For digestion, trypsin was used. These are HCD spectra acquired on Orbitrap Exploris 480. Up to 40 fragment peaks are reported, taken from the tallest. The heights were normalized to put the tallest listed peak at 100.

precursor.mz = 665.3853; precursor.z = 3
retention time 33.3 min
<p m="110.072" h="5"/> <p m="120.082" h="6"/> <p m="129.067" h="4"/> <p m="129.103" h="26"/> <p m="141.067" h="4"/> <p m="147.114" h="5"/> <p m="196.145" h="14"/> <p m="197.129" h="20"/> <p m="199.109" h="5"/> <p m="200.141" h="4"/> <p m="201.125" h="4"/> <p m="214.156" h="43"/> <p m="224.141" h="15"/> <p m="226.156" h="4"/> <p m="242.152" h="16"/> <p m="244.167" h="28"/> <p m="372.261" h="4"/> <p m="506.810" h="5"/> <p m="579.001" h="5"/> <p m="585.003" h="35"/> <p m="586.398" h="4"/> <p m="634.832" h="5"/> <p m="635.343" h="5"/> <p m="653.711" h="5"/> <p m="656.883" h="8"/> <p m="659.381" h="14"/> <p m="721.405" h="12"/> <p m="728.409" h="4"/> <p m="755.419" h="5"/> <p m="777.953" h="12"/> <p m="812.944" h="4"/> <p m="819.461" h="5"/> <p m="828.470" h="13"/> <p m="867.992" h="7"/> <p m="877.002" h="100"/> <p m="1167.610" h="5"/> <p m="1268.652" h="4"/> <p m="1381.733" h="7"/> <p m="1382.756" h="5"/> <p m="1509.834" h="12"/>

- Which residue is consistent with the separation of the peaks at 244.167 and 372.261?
  The gap is 128.094, which matches lysine (K), residue mass 128.095.

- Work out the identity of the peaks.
  * 129.103 = y1-H2O
* 147.114 = y1
* 199.109 = PT internal
* 214.156 = a2
* 224.141 = b2-H2O
* 226.156 = y2-H2O
* 242.152 = b2
* 244.167 = y2
* 372.261 = y3
* 585.003 = y16^3+
* 586.398 = y5
* 656.883 = y12^2+
* 659.381 = precursor-H2O^3+
* 721.405 = y13^2+
* 777.953 = y14^2+
* 819.461 = y15-H2O^2+
* 828.470 = y15^2+
* 867.992 = y16-H2O^2+
* 877.002 = y16^2+

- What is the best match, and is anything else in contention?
  QLPTLEAVRDGLDTIKPK
Posterior probability: 0.99